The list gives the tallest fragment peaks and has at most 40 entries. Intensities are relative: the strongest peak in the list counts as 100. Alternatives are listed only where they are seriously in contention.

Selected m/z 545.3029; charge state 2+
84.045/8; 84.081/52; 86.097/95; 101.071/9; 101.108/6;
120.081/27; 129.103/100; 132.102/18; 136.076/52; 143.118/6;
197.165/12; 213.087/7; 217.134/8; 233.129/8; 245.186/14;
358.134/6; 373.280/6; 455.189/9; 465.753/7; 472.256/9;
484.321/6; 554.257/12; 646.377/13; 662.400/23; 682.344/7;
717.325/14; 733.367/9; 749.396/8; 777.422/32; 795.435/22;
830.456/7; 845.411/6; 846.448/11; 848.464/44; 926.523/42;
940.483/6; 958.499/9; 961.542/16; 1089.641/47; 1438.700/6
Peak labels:
mz,ion
132.102,y1+
245.186,y2+
373.280,y3+
926.523,y8+
717.325,b6+
845.411,b7+
958.499,b8+
358.134,b3-H2O+
940.483,b8-H2O+
233.129,a2+
455.189,PDNQ internal
554.257,PDNQV internal
84.045,imm Q-NH3
84.081,imm K-NH3
86.097,imm L/I
101.071,imm Q
101.108,imm K
136.076,imm Y
Peptide: YPDNQVKLL [98%]
Formula: C50H80N12O15
Theoretical neutral mass: 1088.5866 Da
Share of listed intensity explained: 47%
Bonds covered: 4 of 8
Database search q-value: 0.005
Neutral mass: 1088.591 Da
Order not shown by the fragments: P2-V6

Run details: Taxonomy: Homo sapiens. Experimental condition: extract: MHC class I immunoprecipitated peptides. Prep note: protease digestion skipped. Source instrument: orbitrap.